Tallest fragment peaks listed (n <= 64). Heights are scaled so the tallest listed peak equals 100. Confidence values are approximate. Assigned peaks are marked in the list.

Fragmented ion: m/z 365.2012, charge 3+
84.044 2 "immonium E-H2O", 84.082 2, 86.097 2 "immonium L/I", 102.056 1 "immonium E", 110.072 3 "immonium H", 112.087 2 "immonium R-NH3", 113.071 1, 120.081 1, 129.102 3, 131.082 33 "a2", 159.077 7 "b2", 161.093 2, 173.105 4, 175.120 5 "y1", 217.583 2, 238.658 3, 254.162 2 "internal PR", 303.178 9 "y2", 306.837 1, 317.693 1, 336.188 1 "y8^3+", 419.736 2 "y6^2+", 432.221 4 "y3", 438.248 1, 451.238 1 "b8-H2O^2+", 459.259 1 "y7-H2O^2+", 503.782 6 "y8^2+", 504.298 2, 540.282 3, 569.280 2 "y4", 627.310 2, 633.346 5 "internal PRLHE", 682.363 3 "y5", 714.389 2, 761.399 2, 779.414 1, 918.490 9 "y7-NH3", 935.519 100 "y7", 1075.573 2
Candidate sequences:
#1 SAPRLHEQR 99%
Molecular formula: C45H76N18O14
Calculated monoisotopic mass: 1092.5788 Da
Mass error: +2.7 ppm
Protein match: Delta(24)-sterol reductase (DHCR24, Q15392)
Organism: Homo sapiens
Residues whose order the peaks leave open: none

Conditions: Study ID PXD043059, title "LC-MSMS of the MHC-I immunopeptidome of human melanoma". Sampled organism(s): Homo sapiens. Sample details: extract: MHC class I immunoprecipitated peptides. No enzymatic digestion preceded the measurement of these peptides. For these measurements the instrument was orbitrap.